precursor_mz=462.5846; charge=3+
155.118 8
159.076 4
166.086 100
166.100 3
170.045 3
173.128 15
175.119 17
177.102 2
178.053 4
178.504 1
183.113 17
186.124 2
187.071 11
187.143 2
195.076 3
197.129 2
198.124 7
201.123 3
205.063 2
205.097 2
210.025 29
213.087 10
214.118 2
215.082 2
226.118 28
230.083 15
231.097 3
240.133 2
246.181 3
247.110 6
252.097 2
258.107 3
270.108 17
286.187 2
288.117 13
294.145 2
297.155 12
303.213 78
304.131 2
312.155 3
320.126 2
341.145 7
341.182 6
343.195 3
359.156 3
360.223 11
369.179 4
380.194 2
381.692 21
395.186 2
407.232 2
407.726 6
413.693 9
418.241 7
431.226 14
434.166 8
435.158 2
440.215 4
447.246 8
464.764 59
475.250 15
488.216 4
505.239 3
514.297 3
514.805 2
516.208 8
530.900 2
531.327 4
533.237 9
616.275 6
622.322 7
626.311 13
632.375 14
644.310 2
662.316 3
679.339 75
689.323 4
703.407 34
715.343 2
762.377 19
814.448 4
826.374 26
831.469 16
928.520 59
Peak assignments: 175.12 y1 | 303.21 y2 | 418.24 y3 | 531.33 y4 | 632.38 y5 | 703.41 y6 | 831.47 y7 | 928.52 y8 | 464.76 y8^2+ | 514.30 y9^2+ | 258.11 b3 | 359.16 b4 | 286.19 y2-NH3 | 814.45 y7-NH3 | 407.23 y7-H2O^2+ | 407.73 y7-NH3^2+ | 341.15 b4-H2O | 440.22 b5-H2O | 270.11 int GET-H2O | 288.12 int GET | 297.16 int PQA | 626.31 int PQATLD
Best candidate: AGETVPQATLDKR [very strong, 99%]
Formula: C58H100N18O21; Backbone bonds with an ion: 10 of 12; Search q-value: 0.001; Neutral mass: 1384.732 Da; Order taken from the database: A1-E3

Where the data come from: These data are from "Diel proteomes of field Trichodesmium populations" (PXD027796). Hand-picked colonies rinsed in filtered seawater, collected on 0.2 µm filters and flash frozen; SDS protein extraction, tube-gel trypsin digestion; 4 h C18 nanoLC gradient on a Q Exactive HF, MS1 m/z 380-1280, data-dependent acquisition. Recorded for this sample: organism: Trichodesmium; material: colonies of mixed morphology; setting: open ocean surface, subtropical Atlantic; extract: SDS protein extract, tryptic digest. The digesting enzyme was trypsin. Acquired on Q Exactive HF.